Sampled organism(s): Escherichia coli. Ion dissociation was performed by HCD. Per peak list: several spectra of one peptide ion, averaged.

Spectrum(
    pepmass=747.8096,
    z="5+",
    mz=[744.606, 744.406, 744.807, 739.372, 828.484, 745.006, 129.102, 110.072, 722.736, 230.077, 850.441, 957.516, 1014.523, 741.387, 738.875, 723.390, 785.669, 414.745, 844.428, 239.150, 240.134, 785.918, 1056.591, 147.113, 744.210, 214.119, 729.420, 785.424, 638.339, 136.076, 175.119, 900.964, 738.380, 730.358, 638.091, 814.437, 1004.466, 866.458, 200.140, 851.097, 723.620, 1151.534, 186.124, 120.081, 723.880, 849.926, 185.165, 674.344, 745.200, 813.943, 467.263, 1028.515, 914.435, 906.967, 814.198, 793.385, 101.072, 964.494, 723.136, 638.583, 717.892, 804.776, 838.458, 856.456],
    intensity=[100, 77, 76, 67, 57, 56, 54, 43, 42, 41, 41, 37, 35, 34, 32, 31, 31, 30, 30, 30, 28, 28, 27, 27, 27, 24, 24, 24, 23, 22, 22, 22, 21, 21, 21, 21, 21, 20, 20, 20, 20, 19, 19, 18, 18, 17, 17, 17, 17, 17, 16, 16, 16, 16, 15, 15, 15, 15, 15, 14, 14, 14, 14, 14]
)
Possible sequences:
#1 QKQVIGVDINQHAVDTINRGEIHIVEPDLASVVK, probability 60%
#2 something else, probability 40%
Assignments:
ion	m/z
a1	101.072
immonium H	110.072
b2-H2O^2	120.081
y1-H2O	129.102
y1	147.113
b2-H2O	239.150
b2-NH3	240.134
y8^2	414.745
b4-NH3	467.263
parent-H2O^5	744.210
parent-NH3^5	744.406
parent-NH3^5 13C	744.606
parent-NH3^5 13C2	744.807
parent-NH3^5 13C3	745.006
b15-H2O^2	814.437
y8	828.484
y9	957.516
y10	1056.591